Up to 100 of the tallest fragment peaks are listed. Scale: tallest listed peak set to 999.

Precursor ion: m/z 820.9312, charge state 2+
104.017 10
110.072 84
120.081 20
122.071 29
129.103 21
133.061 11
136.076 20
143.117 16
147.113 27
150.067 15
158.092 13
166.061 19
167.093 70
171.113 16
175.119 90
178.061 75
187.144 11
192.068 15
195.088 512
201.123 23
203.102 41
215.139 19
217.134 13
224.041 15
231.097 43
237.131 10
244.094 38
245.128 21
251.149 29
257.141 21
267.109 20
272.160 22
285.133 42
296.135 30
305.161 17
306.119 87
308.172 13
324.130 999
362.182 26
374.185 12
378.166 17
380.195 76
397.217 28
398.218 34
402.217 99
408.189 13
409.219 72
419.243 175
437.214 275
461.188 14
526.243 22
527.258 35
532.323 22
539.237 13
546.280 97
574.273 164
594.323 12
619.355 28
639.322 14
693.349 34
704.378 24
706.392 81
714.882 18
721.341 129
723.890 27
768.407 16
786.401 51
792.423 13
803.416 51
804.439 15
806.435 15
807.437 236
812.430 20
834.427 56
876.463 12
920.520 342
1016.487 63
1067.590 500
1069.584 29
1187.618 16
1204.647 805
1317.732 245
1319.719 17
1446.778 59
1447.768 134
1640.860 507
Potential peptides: {"GHEIHFITSSIPFR": "near certain"}
PTMs: none
Formula: C76H113N21O20
Error: +0.5 ppm
Matched intensity: 86%
Bonds covered: 12 of 13
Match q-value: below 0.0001
Protein match: N-acetyl-alpha-D-glucosaminyl L-malate synthase (bshA, P42982)
Residues: 32-45
Protein's organism: Bacillus subtilis
Residues the ladder does not order: P12-F13
Marked peaks: immonium H at 110.072; immonium F at 120.081; y1-NH3 at 158.092; a2 at 167.093; y1 at 175.119; int(IT-CO) at 187.144; b2 at 195.088; int(SI) at 201.123; int(IT) at 215.139; int(PF-CO) at 217.134; int(PF) at 245.128; int(IH) at 251.149; int(HF-CO) at 257.141; int(HE) at 267.109; int(HF) at 285.133; a3 at 296.135; y2-NH3 at 305.161; b3-H2O at 306.119; b3 at 324.130; int(HEI-H2O) at 362.182; int(HEI) at 380.195; int(IHF) at 398.218; y3-NH3 at 402.217; a4 at 409.219; y3 at 419.243; b4 at 437.214; int(EIHF) at 527.258; y4 at 532.323; a5 at 546.280; b5 at 574.273; y5 at 619.355; a6 at 693.349; y6 at 706.392; y12-H2O^2 at 714.882; b6 at 721.341; y12^2 at 723.890; y13^2 at 792.423; a7 at 806.435; y7 at 807.437; b7 at 834.427; y8 at 920.520; y9 at 1067.590; y10-NH3 at 1187.618; y10 at 1204.647; y11 at 1317.732; y12 at 1446.778; precursor at 1640.860

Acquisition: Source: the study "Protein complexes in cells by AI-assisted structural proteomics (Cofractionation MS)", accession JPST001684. The analysed material came from Bacillus subtilis subsp. subtilis str. 168. The digesting enzyme was trypsin. Instrument = Q Exactive.